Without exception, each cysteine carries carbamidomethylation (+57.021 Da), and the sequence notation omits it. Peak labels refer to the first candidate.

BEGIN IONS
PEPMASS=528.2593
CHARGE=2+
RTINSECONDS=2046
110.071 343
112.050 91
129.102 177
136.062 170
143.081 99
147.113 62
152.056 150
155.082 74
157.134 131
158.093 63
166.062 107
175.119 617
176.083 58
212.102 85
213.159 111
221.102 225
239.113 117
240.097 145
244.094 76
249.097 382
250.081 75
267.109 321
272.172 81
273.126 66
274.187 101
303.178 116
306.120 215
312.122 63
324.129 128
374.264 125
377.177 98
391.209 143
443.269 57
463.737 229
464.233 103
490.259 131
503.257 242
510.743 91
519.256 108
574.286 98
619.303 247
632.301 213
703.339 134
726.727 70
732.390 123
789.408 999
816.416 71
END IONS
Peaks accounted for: [(110.071, "imm. H"), (158.093, "y1-NH3"), (175.119, "y1"), (239.113, "a2"), (249.097, "b2-H2O"), (267.109, "b2"), (306.120, "b3-H2O"), (324.129, "b3"), (377.177, "y3"), (463.737, "y8^2"), (490.259, "y4"), (519.256, "precursor-H2O^2"), (619.303, "y5"), (732.390, "y6"), (789.408, "y7")]
Best hit: EHGIELSDR
Estimated confidence: 0.99
Competing matches: none in contention
Modifications: none | Formula: C43H70N14O17 | Calculated mass: 1054.5043 Da | Intensity explained: 53% | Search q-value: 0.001 | Neutral mass: 1054.504 Da

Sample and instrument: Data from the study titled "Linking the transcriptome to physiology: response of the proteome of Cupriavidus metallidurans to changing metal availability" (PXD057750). Sample from Cupriavidus metallidurans CH34. Experimental condition: medium: Tris-buffered mineral salt medium with sodium gluconate. Protease: trypsin. Recorded with HCD fragmentation (instrument: Orbitrap Exploris 480).